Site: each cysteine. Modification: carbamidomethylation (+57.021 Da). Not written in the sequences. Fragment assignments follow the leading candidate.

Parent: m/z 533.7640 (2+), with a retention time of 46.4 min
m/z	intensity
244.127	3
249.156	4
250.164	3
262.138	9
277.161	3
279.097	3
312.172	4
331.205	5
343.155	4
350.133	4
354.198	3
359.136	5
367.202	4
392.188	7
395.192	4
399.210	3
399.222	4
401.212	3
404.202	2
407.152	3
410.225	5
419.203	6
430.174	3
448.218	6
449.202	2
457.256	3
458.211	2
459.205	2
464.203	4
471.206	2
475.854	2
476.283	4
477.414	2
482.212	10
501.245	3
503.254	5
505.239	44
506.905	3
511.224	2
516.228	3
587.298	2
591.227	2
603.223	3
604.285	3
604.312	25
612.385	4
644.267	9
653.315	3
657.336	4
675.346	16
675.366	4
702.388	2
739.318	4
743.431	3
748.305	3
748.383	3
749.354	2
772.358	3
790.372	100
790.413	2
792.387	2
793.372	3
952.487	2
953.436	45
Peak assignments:
mz,ion
262.138,y2 +DK
448.218,y3 +W
505.239,y4 +G
604.312,y5 +V
675.346,y6 +A
790.372,y7 +D
953.436,y8 +Y
392.188,b3 +LYD
244.127,y2-H2O
657.336,y6-H2O
772.358,y7-H2O
249.156,a2
279.097,internal-YD
350.133,internal-YDA
359.136,internal-GWD
449.202,internal-YDAV
Best match: LYDAVGWDK (99%)
Precursor mass error: +0.3 ppm
Explained intensity: 63%
Backbone bonds with an ion: 7 of 8

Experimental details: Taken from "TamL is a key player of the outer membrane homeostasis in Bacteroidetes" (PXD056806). Taxon: Flavobacterium johnsoniae. Conditions of this sample: medium: CYE medium. Peptides were produced with trypsin as the protease. Data acquired on timsTOF Pro.